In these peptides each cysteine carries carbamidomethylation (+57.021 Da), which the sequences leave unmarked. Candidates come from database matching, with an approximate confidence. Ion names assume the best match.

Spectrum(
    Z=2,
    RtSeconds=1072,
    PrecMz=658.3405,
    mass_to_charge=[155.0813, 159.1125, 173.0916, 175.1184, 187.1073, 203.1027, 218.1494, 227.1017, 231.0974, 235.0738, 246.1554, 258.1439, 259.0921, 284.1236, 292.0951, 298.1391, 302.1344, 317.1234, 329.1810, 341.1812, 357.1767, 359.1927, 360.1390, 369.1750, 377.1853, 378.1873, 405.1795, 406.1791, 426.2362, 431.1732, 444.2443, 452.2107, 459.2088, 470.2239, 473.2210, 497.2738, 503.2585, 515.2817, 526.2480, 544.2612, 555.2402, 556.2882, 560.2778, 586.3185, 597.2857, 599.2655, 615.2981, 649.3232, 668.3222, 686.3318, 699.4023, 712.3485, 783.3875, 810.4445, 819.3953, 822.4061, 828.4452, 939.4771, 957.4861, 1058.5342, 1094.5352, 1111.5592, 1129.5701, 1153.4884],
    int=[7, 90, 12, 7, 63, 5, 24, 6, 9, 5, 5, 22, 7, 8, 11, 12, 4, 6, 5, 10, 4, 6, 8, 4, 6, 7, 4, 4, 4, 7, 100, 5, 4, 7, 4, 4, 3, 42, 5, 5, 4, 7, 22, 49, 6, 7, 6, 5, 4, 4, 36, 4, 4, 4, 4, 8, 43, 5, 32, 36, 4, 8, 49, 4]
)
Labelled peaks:
444.24: y4+
159.11: a2+
187.11: b2+
586.32: y6+
1129.57: y11+
828.45: y8+
515.28: y5+
699.40: y7+
1058.53: y10+
957.49: y9+
218.15: y2+
258.14: b3+
173.09: int(AT)
298.14: int(APE)
341.18: b4-H2O+
231.10: int(TE)
360.14: int(TEE)
284.12: int(ATE-H2O)
1111.56: y11-H2O+
556.29: y11-H2O++
431.17: int(ATEE)
155.08: int(AT-H2O)
470.22: b5-H2O+
599.27: b6-H2O+
259.09: int(EE)
359.19: b4+
227.10: int(PE)
203.10: int(TE-CO)
329.18: y3-H2O+
939.48: y9-H2O+
783.39: b8-H2O+
302.13: int(ATE)
426.24: y4-H2O+
497.27: y5-H2O+
712.35: b7-H2O+
369.18: int(AAPE)
473.22: int(TEEL)
Candidate sequences:
- SVATEELAAPEAK (99%)
Chemical formula: C56H94N14O22; Calculated monoisotopic mass: 1314.6667 Da; Precursor error: -0.2 ppm; Stretches of unproven order: S1-V2, P10-E11, A12-K13

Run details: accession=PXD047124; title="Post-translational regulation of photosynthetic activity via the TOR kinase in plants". Organism of origin: Nicotiana benthamiana. The sample: material: leaf; treatment: biotin labelling; extract: streptavidin enrichment of biotinylated proteins. The proteins had been digested by trypsin. Peptides were fragmented with HCD and the spectra were recorded on Q Exactive.